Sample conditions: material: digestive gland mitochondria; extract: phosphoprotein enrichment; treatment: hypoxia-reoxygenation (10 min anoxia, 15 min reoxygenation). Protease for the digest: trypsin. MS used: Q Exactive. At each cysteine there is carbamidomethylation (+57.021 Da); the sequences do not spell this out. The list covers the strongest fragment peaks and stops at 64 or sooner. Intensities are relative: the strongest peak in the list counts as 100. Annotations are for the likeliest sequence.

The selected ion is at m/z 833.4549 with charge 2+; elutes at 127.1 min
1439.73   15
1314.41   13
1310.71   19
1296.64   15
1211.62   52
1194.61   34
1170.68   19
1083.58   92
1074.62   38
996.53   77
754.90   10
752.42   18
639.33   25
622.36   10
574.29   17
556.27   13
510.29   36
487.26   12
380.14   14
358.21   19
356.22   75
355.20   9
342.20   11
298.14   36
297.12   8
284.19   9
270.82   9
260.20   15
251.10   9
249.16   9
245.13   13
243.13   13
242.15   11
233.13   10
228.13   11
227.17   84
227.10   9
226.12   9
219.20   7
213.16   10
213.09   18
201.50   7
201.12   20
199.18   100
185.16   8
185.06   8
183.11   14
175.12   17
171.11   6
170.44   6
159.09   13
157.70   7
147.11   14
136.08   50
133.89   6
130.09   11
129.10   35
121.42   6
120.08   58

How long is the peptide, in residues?
Its length is 14 residues.

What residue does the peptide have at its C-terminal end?
Lysine, symbol K.

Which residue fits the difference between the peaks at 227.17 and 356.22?
With a residue mass of 129.04, glutamate (E) matches the gap of 129.05.

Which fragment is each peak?
147.11: y1
260.20: y2
510.29: y4
639.33: y5
752.42: y6
996.53: y8
1083.58: y9
1211.62: y10
1310.71: y11
1439.73: y12
227.17: b2
356.22: b3
129.10: y1-H2O
130.09: y1-NH3
1194.61: y10-NH3
199.18: a2
228.13: int VQ
243.13: int LE
245.13: int PF
251.10: int SY
342.20: int LEV
358.21: int PFL
380.14: int ESY
487.26: int PFLE
574.29: int PFLES
120.08: immonium F
136.08: immonium Y

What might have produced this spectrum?
1) LLEVQSPFLESYLK (prob. 99%)

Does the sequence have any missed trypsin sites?
The peptide contains none.

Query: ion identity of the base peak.
m/z 199.18 is assigned as a2, that is, the first 2 residues (LL), charge 1+, minus CO.